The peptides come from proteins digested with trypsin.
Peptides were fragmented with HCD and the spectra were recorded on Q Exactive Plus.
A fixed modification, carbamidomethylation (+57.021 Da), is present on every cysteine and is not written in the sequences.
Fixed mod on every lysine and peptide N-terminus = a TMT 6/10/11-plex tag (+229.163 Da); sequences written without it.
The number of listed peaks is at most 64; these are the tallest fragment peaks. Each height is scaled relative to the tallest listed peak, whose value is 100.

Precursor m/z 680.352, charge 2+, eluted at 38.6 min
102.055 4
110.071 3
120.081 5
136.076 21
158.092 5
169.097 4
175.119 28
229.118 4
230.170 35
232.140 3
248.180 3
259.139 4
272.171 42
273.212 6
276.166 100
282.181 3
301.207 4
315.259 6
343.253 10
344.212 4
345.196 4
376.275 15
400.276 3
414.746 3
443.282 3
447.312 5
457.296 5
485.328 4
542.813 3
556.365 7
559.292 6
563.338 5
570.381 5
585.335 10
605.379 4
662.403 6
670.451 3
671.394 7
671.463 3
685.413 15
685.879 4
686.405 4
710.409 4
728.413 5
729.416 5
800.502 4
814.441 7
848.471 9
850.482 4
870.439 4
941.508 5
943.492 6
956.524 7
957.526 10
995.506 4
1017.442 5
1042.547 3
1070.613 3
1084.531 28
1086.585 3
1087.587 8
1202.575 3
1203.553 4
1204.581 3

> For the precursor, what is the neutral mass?
1358.689 Da. Working: subtract the proton mass 1.00728 from the m/z, then multiply by 2.

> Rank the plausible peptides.
LGYFCVDTR
Conf.: confident
Also possible: n/a

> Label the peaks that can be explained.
[(175.119, "y1"), (276.166, "y2"), (1017.442, "y8"), (343.253, "b1"), (400.276, "b2"), (563.338, "b3"), (710.409, "b4"), (870.439, "b5"), (1084.531, "b7"), (158.092, "y1-NH3"), (259.139, "y2-NH3"), (315.259, "a1"), (120.081, "imm F"), (136.076, "imm Y"), (230.170, "intact tag")]

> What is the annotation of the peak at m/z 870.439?
m/z 870.439 = b5; the first 5 residues (LGYFC), charge 1+.